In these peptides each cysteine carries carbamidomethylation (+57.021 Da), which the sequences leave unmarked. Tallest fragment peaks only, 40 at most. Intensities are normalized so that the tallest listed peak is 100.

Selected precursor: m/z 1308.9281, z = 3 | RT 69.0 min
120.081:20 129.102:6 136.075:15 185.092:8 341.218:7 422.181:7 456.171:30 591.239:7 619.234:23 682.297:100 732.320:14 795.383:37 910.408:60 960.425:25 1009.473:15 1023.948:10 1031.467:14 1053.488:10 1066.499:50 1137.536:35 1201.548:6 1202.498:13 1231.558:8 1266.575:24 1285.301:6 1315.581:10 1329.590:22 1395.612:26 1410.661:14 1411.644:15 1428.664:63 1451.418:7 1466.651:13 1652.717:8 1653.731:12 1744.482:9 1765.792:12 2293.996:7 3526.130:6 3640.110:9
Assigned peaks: 682.297: y5+, 1428.664: b13+, 910.408: y7+, 1066.499: y9+, 795.383: y6+, 1137.536: y10+, 456.171: int. PDDQ, 1395.612: y12+, 1266.575: y11+, 619.234: int. PDDQY, 1329.590: b12+, 120.081: imm(F), 1411.644: b13-NH3+, 1009.473: y8+, 136.075: imm(Y), 1410.661: b13-H2O+, 732.320: int. PDDQYI, 1466.651: y13+, 1653.731: y15+ isotope, 1765.792: y16+, 1053.488: b10+, 1652.717: y15+, 422.181: y3+
Likeliest peptide: LIGPDGQENEFEVPDDQYILDAAEEAGVDLPYSCR - highly likely
Modified residues: only the fixed ones
Precursor mass error: -1.5 ppm
Cleavages seen: 15 of 34
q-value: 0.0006
Neutral mass: 3923.762 Da
Order taken from the database: L1-E10, F11-E12, P14-I19, D21-A22, P31-Y32, S33-R35

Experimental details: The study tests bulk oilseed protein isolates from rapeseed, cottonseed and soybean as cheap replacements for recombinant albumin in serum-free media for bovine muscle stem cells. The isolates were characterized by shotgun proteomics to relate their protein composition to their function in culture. Experimental condition: organism: Brassica napus; material: rapeseed protein isolate; extract: alkaline extraction, acid precipitation, soluble at pH 7.2, ultrafiltration 3 kDa. Protease used: trypsin. Fragment spectra were generated by HCD and measured on Orbitrap Exploris 480.